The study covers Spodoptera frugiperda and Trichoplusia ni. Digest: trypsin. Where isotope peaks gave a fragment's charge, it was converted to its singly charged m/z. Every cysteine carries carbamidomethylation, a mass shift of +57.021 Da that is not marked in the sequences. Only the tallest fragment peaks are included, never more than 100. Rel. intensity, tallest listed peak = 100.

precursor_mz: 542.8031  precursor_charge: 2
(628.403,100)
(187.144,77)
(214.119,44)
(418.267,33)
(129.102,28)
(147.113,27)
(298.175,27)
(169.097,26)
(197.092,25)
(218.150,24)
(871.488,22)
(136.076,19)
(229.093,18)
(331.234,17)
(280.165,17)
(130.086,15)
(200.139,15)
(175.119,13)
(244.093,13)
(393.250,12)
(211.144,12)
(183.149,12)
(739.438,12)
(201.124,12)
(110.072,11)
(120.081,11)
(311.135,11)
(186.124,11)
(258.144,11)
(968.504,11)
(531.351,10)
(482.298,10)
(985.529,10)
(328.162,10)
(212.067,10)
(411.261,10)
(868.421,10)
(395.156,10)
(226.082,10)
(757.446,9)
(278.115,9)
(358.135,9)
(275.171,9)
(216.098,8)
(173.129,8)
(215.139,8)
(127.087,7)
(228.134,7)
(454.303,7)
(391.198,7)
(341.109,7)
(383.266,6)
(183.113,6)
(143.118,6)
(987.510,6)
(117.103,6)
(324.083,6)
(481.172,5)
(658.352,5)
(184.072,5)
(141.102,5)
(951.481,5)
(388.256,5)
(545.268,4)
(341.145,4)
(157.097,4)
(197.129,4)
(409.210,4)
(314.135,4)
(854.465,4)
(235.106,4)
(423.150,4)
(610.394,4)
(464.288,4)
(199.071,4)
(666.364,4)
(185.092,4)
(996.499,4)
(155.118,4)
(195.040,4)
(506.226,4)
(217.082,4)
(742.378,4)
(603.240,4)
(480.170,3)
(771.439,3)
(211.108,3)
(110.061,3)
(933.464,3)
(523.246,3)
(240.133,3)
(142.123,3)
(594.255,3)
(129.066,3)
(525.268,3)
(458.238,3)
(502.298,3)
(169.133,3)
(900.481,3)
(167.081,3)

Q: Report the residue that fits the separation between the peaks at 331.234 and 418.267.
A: The spacing of 87.033 matches serine (S), whose residue mass is 87.032.

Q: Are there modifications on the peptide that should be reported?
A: No reportable modification.

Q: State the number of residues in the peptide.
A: Length: 10 residues.

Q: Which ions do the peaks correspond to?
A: y1 = 147.11, y2 = 218.15, y3 = 331.23, y4 = 418.27, y5 = 531.35, y6 = 628.40, y7 = 757.45, y8 = 871.49, y9 = 985.53, b2 = 214.12, b3 = 328.16, y1-H2O = 129.10, y1-NH3 = 130.09, y2-H2O = 200.14, y2-NH3 = 201.12, y6-H2O = 610.39, y7-H2O = 739.44, y8-NH3 = 854.47, y9-NH3 = 968.50, b2-NH3 = 197.09, b3-NH3 = 311.14, a2 = 186.12, int PLS-H2O = 280.17, int PLS = 298.18, int NEP = 341.15, int NNE = 358.14, int PLSL = 411.26, int PLSLA = 482.30

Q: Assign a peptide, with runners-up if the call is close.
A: VNNEPLSLAK (0.99)

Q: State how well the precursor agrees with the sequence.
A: The calculated value is m/z 542.8035, and the resulting error is -0.7 ppm.

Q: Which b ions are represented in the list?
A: b2 and b3.

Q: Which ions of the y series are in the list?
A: y1, y2, y3, y4, y5, y6, y7, y8 and y9.

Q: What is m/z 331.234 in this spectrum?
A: At m/z 331.234 the ion is y3, which denotes the last 3 residues (LAK), charge 1+.